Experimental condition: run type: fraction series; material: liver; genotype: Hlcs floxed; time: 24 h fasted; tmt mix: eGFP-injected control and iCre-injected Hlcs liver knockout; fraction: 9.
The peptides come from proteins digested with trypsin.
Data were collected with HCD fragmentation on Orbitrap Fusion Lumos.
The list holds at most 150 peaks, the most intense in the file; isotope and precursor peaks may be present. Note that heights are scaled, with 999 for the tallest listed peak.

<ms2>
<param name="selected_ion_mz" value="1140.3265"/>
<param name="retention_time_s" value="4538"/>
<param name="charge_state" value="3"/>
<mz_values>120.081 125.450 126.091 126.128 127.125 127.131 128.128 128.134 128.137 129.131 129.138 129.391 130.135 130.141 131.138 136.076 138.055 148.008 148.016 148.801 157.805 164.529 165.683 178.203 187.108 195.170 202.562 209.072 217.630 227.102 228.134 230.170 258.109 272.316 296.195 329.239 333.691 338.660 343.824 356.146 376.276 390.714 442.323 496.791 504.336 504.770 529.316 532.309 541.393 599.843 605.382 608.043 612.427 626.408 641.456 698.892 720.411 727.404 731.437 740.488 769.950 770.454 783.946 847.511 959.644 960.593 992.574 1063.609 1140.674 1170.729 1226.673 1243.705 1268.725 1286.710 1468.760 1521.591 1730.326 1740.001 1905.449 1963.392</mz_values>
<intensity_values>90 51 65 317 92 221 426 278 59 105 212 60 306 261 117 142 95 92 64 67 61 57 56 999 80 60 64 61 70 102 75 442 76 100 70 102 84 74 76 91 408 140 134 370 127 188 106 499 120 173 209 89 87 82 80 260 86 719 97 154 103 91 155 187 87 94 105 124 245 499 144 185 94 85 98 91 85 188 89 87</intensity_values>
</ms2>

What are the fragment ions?
376.276 (y1 +K(+229.16)), 504.336 (y2 +Q), 605.382 (y3 +T), 847.511 (y5 +LE), 960.593 (y6 +I), 1170.729 (y8 +PL), 1740.001 (y13), 329.239 (b1 +(+229.16)-V), 442.323 (b2 +L), 541.393 (b3 +V), 612.427 (b4 +A), 740.488 (b5 +Q), 992.574 (b7 +HD), 496.791 (b7++), 1063.609 (b8 +A), 532.309 (b8++), 1226.673 (b9 +Y), 698.892 (b10++ +K(+42.01)), 727.404 (b11++ +G), 783.946 (b12++ +L), 227.102 (int(PE)), 228.134 (int(K(+42.01)G)), 356.146 (int(PEE)), 126.091 (K(ac)-NH3 immonium), 136.076 (Y immonium), 230.170 (tag ion), 126.128 (tag reporter), 127.125 (tag reporter), 127.131 (tag reporter), 128.128 (tag reporter), 128.134 (tag reporter), 128.137 (tag reporter), 129.131 (tag reporter), 129.138 (tag reporter), 130.135 (tag reporter), 130.141 (tag reporter), 131.138 (tag reporter)

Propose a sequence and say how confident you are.
1) (+229.16)-VLVAQHDAYK(+42.01)GLLPEELTPLILETQK(+229.16) [90%]

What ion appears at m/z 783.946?
The ion at m/z 783.946 is b12++, corresponding to the first 12 residues (VLVAQHDAYKGL), charge 2+.